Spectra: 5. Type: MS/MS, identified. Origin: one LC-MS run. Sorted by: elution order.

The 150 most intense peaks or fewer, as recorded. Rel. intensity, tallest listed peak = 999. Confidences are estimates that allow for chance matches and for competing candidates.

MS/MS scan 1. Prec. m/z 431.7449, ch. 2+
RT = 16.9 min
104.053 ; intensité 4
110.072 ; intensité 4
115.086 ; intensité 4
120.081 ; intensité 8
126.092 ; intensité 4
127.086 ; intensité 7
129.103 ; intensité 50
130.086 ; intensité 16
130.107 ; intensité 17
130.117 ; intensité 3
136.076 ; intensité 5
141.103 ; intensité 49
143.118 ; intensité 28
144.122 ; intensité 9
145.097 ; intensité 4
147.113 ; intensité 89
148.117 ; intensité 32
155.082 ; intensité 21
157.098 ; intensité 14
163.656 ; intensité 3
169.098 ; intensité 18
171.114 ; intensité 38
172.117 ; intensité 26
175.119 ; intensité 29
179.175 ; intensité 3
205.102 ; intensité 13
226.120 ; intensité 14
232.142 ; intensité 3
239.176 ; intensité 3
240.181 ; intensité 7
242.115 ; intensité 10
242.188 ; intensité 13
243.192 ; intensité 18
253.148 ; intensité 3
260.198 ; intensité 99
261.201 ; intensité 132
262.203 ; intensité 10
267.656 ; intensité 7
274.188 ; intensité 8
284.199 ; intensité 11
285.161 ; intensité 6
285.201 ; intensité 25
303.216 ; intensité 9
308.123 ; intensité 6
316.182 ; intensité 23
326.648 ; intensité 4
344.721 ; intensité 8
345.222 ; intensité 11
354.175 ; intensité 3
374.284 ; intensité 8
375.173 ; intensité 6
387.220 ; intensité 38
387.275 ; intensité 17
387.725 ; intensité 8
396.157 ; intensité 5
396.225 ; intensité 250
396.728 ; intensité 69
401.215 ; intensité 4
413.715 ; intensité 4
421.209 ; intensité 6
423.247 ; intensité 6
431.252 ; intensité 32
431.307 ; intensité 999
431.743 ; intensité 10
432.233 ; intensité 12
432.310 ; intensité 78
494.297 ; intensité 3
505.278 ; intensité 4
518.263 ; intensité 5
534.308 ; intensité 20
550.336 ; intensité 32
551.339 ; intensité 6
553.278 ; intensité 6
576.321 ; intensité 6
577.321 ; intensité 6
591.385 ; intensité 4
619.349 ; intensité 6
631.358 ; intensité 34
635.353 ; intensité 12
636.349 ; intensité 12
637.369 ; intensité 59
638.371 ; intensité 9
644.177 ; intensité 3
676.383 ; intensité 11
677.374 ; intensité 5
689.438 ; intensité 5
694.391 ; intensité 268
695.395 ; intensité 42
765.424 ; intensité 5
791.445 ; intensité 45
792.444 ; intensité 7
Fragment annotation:
  175.119 y1
  274.188 y2
  387.275 y3
  550.336 y4
  637.369 y5
  694.391 y6
  791.445 y7
  396.225 y7(2+)
  169.098 b2
  226.120 b3
  676.383 y6-18
  387.220 y7-18(2+)
  141.103 a2
  431.743 prec(2+)
  127.086 int. PG-28
  155.082 int. PG
  242.115 int. PGS
  308.123 int. GSY
  421.209 int. GSYL
  518.263 int. PGSYL
  136.076 imm(Y)
  387.725 y7-18(2+) 13C
  396.728 y7(2+) 13C
  551.339 y4 13C
  638.371 y5 13C
  695.395 y6 13C
  792.444 y7 13C
Candidate: APGSYLVR
Est. probability: 0.99

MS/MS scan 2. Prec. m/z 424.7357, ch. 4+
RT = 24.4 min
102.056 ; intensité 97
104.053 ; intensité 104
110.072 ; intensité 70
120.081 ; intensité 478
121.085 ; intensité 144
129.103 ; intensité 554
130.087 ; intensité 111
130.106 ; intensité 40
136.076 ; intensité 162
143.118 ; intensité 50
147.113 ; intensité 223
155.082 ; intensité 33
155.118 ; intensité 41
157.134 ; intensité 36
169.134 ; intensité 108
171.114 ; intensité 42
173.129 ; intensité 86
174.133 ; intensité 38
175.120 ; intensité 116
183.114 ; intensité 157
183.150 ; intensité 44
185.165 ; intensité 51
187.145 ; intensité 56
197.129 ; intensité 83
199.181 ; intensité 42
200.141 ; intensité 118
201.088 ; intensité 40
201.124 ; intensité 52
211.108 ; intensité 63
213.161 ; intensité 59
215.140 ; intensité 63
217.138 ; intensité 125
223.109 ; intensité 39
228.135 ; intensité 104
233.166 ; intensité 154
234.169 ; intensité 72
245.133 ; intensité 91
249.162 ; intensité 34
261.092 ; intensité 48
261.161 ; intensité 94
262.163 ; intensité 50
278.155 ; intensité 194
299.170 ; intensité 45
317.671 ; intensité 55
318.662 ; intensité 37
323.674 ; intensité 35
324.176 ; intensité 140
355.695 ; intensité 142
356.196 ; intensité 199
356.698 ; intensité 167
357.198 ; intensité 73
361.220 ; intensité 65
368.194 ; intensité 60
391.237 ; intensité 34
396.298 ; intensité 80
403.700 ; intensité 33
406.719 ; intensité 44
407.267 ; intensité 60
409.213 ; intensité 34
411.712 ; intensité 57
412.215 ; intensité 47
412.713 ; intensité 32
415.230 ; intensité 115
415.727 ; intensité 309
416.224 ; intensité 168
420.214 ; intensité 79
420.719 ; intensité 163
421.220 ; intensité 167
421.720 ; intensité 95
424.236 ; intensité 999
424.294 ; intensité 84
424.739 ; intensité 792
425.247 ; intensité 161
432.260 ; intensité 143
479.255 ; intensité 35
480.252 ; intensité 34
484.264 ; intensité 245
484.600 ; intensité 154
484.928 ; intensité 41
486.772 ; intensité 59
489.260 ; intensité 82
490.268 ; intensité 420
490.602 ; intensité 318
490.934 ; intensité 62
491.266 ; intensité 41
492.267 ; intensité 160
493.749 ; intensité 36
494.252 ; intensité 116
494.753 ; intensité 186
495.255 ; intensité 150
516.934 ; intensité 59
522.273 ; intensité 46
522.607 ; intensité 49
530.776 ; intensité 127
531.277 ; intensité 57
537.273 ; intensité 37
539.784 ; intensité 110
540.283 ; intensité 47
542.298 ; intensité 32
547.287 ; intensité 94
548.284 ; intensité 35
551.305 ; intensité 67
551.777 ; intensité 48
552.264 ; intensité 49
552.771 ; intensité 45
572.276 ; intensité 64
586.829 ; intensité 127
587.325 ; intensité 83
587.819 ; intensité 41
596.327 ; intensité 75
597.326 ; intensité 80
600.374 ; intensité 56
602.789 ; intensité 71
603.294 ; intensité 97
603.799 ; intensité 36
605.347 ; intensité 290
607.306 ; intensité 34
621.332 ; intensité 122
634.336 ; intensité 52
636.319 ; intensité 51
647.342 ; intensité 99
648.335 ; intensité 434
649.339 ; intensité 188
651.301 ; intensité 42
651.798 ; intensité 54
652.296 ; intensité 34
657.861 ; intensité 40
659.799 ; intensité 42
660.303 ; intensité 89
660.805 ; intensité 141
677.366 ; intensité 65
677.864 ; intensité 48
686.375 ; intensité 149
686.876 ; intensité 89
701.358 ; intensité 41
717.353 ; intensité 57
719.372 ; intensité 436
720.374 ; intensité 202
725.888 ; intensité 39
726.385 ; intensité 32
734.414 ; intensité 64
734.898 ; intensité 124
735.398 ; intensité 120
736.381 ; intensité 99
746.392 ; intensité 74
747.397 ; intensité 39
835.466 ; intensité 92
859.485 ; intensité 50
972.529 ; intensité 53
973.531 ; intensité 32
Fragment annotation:
  147.113 y1
  278.155 y2
  391.237 y3
  621.332 y5
  734.414 y6
  835.466 y7
  972.529 y8
  486.772 y8(2+)
  657.861 y11(2+)
  686.375 y12(2+)
  734.898 y13(2+)
  490.268 y13(3+)
  228.135 b2
  129.103 y1-18
  130.087 y1-17
  677.366 y12-18(2+)
  725.888 y13-18(2+)
  211.108 b2-17
  200.141 a2
  102.056 imm(E)
  104.053 imm(M)
  110.072 imm(H)
  130.106 y1-18 13C
  490.602 y13(3+) 13C
  490.934 y13(3+) 13C2
  491.266 y13(3+) 13C3
  677.864 y12-18(2+) 13C
  686.876 y12(2+) 13C
  726.385 y13-18(2+) 13C
  735.398 y13(2+) 13C
  973.531 y8 13C
Candidate: INPGDKVHTLETIMK
Est. probability: 0.99

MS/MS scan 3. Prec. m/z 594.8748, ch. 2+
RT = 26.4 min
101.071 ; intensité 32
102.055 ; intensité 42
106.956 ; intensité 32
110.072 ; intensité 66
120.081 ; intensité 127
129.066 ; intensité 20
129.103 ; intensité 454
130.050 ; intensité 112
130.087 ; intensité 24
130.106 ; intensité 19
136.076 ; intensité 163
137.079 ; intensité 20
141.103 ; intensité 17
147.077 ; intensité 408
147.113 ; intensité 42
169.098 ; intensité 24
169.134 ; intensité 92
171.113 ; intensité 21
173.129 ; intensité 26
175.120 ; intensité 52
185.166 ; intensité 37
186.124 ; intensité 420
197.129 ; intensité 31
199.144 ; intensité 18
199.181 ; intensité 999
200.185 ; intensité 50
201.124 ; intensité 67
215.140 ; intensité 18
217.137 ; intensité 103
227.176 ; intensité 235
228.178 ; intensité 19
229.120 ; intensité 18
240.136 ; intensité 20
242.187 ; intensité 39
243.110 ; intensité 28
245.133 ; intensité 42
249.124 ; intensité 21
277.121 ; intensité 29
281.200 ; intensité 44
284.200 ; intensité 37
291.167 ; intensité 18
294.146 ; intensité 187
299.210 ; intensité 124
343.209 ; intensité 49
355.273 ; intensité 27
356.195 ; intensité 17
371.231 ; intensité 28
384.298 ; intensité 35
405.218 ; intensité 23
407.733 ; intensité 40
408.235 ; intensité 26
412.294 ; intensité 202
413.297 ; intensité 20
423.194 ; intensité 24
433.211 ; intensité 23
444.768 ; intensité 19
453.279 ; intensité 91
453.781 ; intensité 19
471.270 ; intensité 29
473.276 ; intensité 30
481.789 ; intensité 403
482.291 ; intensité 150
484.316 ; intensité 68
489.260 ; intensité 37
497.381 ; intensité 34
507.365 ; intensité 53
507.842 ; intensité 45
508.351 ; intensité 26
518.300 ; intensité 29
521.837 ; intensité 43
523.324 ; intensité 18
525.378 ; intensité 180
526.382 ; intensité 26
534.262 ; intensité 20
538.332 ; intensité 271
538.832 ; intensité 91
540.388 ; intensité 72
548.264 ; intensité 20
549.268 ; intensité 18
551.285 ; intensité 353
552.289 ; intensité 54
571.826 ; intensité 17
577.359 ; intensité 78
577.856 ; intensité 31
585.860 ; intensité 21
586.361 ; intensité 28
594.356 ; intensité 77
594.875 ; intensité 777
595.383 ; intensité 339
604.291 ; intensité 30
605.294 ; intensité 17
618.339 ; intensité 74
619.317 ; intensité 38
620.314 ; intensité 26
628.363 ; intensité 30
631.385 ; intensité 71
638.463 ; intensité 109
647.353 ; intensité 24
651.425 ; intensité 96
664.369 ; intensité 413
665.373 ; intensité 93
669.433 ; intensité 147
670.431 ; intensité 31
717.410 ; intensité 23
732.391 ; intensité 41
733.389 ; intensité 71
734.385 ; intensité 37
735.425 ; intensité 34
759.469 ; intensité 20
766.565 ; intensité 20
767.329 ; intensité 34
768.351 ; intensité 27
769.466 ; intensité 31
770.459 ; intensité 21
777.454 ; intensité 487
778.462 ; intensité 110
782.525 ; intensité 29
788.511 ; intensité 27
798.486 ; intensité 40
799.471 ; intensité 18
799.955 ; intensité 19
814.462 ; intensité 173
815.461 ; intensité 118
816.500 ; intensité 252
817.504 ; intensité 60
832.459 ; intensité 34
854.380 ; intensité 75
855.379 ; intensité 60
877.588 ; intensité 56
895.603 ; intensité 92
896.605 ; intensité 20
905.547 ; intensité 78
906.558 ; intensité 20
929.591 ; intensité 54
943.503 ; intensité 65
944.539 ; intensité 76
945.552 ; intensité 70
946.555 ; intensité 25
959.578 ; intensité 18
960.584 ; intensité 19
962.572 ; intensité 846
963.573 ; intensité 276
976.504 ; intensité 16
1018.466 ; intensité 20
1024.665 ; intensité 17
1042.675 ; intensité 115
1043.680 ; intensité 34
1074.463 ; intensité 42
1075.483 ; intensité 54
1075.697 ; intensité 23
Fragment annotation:
  147.077 y1
  294.146 y2
  423.194 y3
  551.285 y4
  664.369 y5
  777.454 y6
  905.547 y7
  453.279 y7(2+)
  962.572 y8
  481.789 y8(2+)
  538.332 y9(2+)
  227.176 b2
  284.200 b3
  412.294 b4
  525.378 b5
  638.463 b6
  766.565 b7
  895.603 b8
  1042.675 b9
  521.837 b9(2+)
  129.066 y1-18
  130.050 y1-17
  277.121 y2-17
  534.262 y4-17
  444.768 y7-17(2+)
  473.276 y8-17(2+)
  507.365 b5-18
  508.351 b5-17
  877.588 b8-18
  1024.665 b9-18
  199.181 a2
  384.298 a4
  497.381 a5
  586.361 prec-17(2+)
  594.875 prec(2+)
  186.124 int. GK
  242.187 int. KI
  299.210 int. IGK
  355.273 int. KII
  371.231 int. IKE
  484.316 int. IIKE
  518.300 int. IKEF
  101.071 imm(Q)
  102.055 imm(E)
  120.081 imm(F)
  200.185 a2 13C
  228.178 b2 13C
  413.297 b4 13C
  453.781 y7(2+) 13C
  482.291 y8(2+) 13C
  526.382 b5 13C
  538.832 y9(2+) 13C
  552.289 y4 13C
  665.373 y5 13C
  778.462 y6 13C
  896.605 b8 13C
  906.558 y7 13C
  963.573 y8 13C
  1043.680 b9 13C
Candidate: LIGKIIKEFQ
Est. probability: 0.99
Another precursor seems to contribute: LGYSYDWQR (2+), giving b2 171.113, y1 175.120, y3 489.260, y4 604.291, y6 854.380, y8 1074.463

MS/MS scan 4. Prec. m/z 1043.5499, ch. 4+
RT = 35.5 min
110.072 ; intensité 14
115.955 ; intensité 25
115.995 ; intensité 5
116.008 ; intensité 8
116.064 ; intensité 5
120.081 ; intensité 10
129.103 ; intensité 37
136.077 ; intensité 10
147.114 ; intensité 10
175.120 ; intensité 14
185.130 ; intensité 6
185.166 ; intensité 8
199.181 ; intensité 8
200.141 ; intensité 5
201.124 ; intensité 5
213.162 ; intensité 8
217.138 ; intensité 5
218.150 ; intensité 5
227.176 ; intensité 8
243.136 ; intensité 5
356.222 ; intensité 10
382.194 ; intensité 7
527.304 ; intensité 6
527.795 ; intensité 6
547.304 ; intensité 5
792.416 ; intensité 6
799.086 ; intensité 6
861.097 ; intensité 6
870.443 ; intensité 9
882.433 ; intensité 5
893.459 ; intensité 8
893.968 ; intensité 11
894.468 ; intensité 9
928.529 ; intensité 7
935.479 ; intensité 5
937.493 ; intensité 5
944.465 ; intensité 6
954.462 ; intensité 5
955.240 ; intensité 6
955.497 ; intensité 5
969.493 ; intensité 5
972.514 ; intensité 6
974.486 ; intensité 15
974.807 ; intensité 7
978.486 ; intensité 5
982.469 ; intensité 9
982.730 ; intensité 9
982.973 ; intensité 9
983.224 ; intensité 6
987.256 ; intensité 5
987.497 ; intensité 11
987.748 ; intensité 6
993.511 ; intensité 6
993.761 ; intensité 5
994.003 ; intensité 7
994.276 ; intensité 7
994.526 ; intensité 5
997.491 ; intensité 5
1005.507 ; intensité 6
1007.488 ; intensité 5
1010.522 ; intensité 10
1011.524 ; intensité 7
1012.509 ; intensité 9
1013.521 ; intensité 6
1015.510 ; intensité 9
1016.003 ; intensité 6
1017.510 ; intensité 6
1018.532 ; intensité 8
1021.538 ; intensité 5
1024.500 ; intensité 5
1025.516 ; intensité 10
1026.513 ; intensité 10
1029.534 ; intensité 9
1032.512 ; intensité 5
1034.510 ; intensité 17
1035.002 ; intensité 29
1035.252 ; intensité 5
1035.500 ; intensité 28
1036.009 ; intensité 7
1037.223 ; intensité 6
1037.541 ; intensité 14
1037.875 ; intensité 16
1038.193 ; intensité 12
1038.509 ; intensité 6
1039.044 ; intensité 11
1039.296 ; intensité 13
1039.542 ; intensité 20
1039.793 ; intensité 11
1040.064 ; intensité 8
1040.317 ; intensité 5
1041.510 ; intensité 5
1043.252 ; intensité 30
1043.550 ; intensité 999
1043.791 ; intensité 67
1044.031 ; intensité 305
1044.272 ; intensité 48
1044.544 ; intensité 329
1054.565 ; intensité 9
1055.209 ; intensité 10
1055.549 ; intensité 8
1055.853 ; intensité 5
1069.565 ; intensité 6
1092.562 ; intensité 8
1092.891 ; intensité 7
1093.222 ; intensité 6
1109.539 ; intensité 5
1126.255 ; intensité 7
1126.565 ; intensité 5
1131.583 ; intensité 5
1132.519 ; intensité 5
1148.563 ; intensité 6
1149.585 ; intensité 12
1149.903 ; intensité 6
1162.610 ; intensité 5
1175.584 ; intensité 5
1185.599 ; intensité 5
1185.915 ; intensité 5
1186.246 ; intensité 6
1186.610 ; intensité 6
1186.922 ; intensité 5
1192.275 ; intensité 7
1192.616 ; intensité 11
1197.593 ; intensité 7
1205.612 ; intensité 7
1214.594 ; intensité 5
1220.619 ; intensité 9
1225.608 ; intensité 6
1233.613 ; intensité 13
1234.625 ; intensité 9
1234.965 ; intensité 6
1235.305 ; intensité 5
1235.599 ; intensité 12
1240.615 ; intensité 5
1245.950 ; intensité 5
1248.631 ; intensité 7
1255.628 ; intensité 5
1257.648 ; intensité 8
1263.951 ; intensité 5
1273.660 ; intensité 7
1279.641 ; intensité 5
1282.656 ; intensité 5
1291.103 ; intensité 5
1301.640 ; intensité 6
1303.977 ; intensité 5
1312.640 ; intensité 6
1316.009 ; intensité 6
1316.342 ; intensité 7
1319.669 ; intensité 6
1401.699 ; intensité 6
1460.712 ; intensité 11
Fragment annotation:
  175.120 y1
  527.304 y9(2+)
  893.459 y15(2+)
  1018.532 y17(2+)
  1197.593 y20(2+)
  1460.712 y25(2+)
  1092.562 y28(3+)
  227.176 b2
  356.222 b3
  1185.915 b31(3+)
  199.181 a2
  1039.044 prec-18(4+)
  1039.296 prec-17(4+)
  1043.550 prec(4+)
  110.072 imm(H)
  120.081 imm(F)
  136.077 imm(Y)
  893.968 y15(2+) 13C
  894.468 y15(2+) 13C2
  1039.542 prec-17(4+) 13C
  1039.793 prec-17(4+) 13C2
  1092.891 y28(3+) 13C
  1093.222 y28(3+) 13C2
  1186.246 b31(3+) 13C
Candidate: ILELEQAVIKNPQDADAWTHLGHLYFDTHQAKEAIR
Est. probability: 0.90

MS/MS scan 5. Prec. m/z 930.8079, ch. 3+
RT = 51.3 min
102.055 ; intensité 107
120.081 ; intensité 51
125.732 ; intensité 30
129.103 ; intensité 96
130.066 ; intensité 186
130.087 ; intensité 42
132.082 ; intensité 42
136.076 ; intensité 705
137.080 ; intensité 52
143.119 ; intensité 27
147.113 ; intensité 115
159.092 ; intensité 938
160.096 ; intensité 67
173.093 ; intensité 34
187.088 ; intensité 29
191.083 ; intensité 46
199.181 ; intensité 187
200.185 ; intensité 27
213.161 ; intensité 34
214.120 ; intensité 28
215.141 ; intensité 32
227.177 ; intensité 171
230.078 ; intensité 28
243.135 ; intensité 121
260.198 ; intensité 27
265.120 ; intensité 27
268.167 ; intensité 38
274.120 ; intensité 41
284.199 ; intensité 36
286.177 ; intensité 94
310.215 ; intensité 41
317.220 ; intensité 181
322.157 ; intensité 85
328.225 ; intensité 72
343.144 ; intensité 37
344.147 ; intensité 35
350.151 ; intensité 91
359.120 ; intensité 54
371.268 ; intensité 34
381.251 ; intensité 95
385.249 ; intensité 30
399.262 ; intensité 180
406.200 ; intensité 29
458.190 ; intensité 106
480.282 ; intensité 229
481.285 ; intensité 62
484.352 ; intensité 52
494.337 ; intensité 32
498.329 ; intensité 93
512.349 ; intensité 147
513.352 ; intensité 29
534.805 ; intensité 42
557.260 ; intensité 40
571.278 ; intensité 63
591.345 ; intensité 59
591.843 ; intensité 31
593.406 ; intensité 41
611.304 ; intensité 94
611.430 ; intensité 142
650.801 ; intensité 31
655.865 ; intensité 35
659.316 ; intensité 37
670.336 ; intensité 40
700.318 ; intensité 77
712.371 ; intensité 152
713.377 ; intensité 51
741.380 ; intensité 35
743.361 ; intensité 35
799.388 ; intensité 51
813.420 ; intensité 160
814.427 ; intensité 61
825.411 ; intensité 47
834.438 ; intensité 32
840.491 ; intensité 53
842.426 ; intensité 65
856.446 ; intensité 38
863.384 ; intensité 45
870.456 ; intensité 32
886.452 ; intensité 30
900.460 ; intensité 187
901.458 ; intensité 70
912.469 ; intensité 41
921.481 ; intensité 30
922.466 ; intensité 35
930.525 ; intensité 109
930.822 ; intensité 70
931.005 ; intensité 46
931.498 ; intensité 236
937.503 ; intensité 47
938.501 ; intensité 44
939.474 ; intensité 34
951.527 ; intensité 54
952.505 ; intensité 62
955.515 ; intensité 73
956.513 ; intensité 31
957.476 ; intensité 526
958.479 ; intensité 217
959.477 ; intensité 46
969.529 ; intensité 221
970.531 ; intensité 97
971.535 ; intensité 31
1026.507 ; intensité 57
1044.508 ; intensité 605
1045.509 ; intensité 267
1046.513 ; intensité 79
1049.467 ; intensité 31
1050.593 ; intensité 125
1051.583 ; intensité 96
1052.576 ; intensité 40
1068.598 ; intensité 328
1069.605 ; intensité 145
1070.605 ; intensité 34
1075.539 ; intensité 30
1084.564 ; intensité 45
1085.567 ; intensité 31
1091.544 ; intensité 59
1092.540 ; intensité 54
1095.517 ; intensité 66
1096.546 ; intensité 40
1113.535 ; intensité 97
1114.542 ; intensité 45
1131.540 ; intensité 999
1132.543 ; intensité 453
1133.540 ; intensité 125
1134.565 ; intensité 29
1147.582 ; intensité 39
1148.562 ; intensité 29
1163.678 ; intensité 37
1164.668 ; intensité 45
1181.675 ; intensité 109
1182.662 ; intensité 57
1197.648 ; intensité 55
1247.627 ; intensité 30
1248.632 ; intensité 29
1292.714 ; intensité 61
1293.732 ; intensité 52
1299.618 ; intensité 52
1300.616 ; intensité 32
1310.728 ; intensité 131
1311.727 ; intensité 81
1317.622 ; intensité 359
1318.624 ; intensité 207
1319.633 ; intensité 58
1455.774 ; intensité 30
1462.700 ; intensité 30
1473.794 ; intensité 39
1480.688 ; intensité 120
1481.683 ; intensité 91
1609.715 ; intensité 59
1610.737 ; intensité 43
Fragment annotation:
  147.113 y1
  260.198 y2
  317.220 y3
  480.282 y4
  712.371 y6
  813.420 y7
  900.460 y8
  957.476 y9
  1044.508 y10
  1131.540 y11
  1317.622 y12
  659.316 y12(2+)
  1480.688 y13
  1609.715 y14
  227.177 b2
  328.225 b3
  399.262 b4
  512.349 b5
  840.491 b8
  969.529 b9
  1068.598 b10
  1181.675 b11
  1310.728 b12
  1473.794 b13
  129.103 y1-18
  130.087 y1-17
  939.474 y9-18
  1026.507 y10-18
  1113.535 y11-18
  1299.618 y12-18
  650.801 y12-17(2+)
  310.215 b3-18
  381.251 b4-18
  494.337 b5-18
  593.406 b6-18
  951.527 b9-18
  952.505 b9-17
  1050.593 b10-18
  1163.678 b11-18
  1292.714 b12-18
  1455.774 b13-18
  199.181 a2
  371.268 a4
  484.352 a5
  173.093 int. TA
  213.161 int. LV
  214.120 int. VN
  215.141 int. LT
  230.078 int. ND
  243.135 int. LE
  268.167 int. LTA-18
  274.120 int. WS
  284.199 int. ALV
  286.177 int. LTA
  322.157 int. YW-28
  344.147 int. DEV
  350.151 int. YW
  359.120 int. NDE
  385.249 int. TALV
  406.200 int. LEY
  458.190 int. VNDE
  102.055 imm(E)
  136.076 imm(Y)
  159.092 imm(W)
  137.080 imm(Y) 13C
  160.096 imm(W) 13C
  200.185 a2 13C
  481.285 y4 13C
  513.352 b5 13C
  713.377 y6 13C
  814.427 y7 13C
  901.458 y8 13C
  958.479 y9 13C
  959.477 y9 13C2
  970.531 b9 13C
  971.535 b9 13C2
  1045.509 y10 13C
  1046.513 y10 13C2
  1069.605 b10 13C
  1070.605 b10 13C2
  1114.542 y11-18 13C
  1132.543 y11 13C
  1133.540 y11 13C2
  1300.616 y12-18 13C
  1311.727 b12 13C
  1318.624 y12 13C
  1319.633 y12 13C2
  1481.683 y13 13C
Candidate: ILTALVNDEVLEYWSSGSTTMYGLK
Est. probability: 0.99

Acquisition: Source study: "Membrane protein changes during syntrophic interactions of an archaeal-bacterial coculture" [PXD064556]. Organisms in this study: Nitratidesulfovibrio vulgaris str. Hildenborough and Methanococcus maripaludis S2. Sample details: material: whole cells; medium: CCMA medium, anaerobic, 37 °C; time: stationary phase. The digest was prepared with trypsin. The measurements used Orbitrap Exploris 480 as the mass spectrometer and HCD for fragmentation.